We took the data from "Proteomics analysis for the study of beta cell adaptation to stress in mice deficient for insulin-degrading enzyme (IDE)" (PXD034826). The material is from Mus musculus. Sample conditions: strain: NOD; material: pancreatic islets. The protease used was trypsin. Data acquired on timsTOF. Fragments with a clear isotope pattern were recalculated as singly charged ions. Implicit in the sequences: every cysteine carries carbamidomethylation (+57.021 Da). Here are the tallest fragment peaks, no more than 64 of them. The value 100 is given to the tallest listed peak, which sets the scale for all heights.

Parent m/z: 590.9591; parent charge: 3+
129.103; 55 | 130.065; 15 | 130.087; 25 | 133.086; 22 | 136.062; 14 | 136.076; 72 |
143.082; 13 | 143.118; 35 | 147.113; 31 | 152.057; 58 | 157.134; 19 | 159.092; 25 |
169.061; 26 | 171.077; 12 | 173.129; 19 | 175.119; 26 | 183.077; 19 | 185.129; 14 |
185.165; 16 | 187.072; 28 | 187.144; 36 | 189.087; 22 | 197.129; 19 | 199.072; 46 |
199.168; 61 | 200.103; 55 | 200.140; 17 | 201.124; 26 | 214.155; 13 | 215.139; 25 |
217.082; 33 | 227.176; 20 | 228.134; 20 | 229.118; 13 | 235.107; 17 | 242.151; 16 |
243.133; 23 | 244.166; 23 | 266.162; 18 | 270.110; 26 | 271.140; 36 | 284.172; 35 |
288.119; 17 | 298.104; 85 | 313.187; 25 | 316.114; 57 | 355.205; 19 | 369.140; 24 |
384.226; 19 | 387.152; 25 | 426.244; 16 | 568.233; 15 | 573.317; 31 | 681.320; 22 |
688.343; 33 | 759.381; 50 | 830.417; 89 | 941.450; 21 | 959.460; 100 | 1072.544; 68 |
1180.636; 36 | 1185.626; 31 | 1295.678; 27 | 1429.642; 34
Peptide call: (ac)-GSEAAQLLEAADFAAHK
Estimated confidence: very high, 99%
Modified residues: acetylation on the N-terminus | Calculated monoisotopic mass: 1769.8584 Da | Protein's organism: Mus musculus | Neutral mass: 1769.855 Da | Residues the ladder does not order: G1-S2, A5-Q6
Fragment matches: 147.113 = y1 +K, 284.172 = y2 +H, 355.205 = y3 +A, 426.244 = y4 +A, 573.317 = y5 +F, 688.343 = y6 +D, 759.381 = y7 +A, 830.417 = y8 +A, 959.460 = y9 +E, 1072.544 = y10 +L, 1185.626 = y11 +L, 187.072 = b2 +(ac)-GS, 316.114 = b3 +E, 387.152 = b4 +A, 129.103 = y1-H2O, 130.087 = y1-NH3, 266.162 = y2-H2O, 1295.678 = y12-H2O, 169.061 = b2-H2O, 298.104 = b3-H2O, 369.140 = b4-H2O, 568.233 = b6-H2O, 681.320 = b7-H2O, 288.119 = a3, 143.082 = int(AA), 189.087 = int(SE-CO), 199.072 = int(SE-H2O), 200.103 = int(AQ), 214.155 = int(QL-CO), 215.139 = int(LE-CO), 217.082 = int(SE), 227.176 = int(LL), 242.151 = int(QL), 243.133 = int(LE), 271.140 = int(AAQ), 313.187 = int(AQL), 384.226 = int(AAQL)